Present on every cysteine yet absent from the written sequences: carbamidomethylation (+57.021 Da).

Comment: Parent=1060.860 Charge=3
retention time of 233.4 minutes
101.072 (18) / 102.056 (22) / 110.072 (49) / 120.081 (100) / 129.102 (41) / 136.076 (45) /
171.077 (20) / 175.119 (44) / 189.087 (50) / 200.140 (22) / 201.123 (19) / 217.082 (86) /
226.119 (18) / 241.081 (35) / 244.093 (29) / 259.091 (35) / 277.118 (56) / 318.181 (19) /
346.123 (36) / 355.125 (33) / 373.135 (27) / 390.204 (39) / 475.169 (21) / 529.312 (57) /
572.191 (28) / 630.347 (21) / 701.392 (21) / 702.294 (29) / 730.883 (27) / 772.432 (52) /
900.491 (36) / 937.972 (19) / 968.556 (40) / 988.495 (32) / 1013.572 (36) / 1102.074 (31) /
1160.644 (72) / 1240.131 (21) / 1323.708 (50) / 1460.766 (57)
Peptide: SEEENLFEIITADEVHYFLQAATPKER via the M+1 peak
ID confidence: fairly high
Other candidates: n/a
Mods: none; Elemental formula: C142H215N35O48; Share of listed intensity explained: 83%; Bonds covered: 15 of 26; Species: Homo sapiens; Measured neutral mass: 3179.558 Da (M+1 peak); Order not fixed by the main ion series: S1-E2, N5-L6, F7-I10, A12-V15, A22-T23, P24-E26
Interpreted peaks: 101.072 -> imm Q, 102.056 -> imm E, 110.072 -> imm H, 120.081 -> imm F, 136.076 -> imm Y, 175.119 -> y_1, 189.087 -> a_2, 217.082 -> b_2, 241.081 -> internal EE-H2O, 244.093 -> internal EN, 259.091 -> internal EE, 277.118 -> internal FE, 346.123 -> b_3, 355.125 -> internal EEN-H2O, 373.135 -> internal EEN, 390.204 -> internal LFE, 475.169 -> b_4, 529.312 -> y_4, 572.191 -> b_5-NH3, 701.392 -> y_6, 702.294 -> b_6, 730.883 -> y_12 2+, 772.432 -> y_7, 900.491 -> y_8, 937.972 -> y_16 2+, 988.495 -> y_17 2+, 1013.572 -> y_9, 1160.644 -> y_10, 1323.708 -> y_11, 1460.766 -> y_12

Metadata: The origin of the sample is Homo sapiens. The sample: material: peripheral blood mononuclear cells; treatment: inflammatory stimulation plus dexamethasone; extract: cytoplasmic proteins. The protease here was trypsin. The fragments were produced by HCD.